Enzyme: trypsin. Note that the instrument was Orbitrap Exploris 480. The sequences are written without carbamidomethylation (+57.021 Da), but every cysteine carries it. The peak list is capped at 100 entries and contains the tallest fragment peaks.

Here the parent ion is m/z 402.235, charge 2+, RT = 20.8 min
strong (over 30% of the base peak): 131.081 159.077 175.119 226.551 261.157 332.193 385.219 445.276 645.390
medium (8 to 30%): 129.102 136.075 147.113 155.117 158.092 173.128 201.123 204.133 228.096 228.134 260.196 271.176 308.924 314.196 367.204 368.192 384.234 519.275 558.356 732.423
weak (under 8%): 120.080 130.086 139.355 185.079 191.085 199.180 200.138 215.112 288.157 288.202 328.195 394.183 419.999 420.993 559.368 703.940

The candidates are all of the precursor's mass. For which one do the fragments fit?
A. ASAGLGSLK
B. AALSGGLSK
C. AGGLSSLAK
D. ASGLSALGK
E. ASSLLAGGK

Selected: E, ASSLLAGGK. Matched b and y ions by option: 5 for A, 2 for B, 2 for C, 5 for D and 9 for E.

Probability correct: 0.99
Identified fragments:
147.113 y1
204.133 y2
261.157 y3
332.193 y4
445.276 y5
558.356 y6
645.390 y7
732.423 y8
159.077 b2
129.102 y1-H2O
130.086 y1-NH3
271.176 y6-NH3²⁺
314.196 y7-H2O²⁺
228.096 b3-H2O
131.081 a2
173.128 internal SL-CO
201.123 internal SL
288.157 internal SSL